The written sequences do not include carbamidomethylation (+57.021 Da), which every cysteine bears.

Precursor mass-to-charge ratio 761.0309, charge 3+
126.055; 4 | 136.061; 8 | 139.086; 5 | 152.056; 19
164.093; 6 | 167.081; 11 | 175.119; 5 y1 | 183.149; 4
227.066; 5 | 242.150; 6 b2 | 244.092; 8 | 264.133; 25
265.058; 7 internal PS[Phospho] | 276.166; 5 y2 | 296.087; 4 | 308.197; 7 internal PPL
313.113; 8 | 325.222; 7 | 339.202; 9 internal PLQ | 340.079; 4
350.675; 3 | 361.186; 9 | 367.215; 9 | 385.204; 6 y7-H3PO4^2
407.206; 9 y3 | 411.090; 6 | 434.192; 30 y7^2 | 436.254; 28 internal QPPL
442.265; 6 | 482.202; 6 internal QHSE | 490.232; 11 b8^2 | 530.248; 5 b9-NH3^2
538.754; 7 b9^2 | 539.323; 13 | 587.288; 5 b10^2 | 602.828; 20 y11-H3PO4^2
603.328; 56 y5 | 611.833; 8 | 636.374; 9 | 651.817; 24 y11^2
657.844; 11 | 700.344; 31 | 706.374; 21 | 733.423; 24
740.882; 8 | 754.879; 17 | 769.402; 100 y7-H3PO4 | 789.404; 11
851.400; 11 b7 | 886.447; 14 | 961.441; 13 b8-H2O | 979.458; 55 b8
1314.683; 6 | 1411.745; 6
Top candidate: LQQQHSEQPPLQPS[Phospho]PVMTR
Estimated confidence: 99%
PTMs: phosphorylation on S14 | Chemical formula: C94H154N29O33PS | Calculated mass: 2280.0722 Da | Precursor error: -0.6 ppm | Explained intensity: 56% | Bonds covered: 10 of 18 | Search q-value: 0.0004 | Protein match: Torsin-1A-interacting protein 1 (TOR1AIP1, Q5JTV8) | Observed mass: 2280.071 Da

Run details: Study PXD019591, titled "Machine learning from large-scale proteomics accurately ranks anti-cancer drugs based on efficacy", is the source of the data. Sample organism: Homo sapiens. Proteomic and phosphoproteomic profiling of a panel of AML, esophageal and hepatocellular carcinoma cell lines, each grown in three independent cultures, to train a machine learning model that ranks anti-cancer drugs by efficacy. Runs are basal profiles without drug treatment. Conditions of this sample: material: cancer cell line. The sample was digested using trypsin. Analysis was carried out on Q Exactive Plus.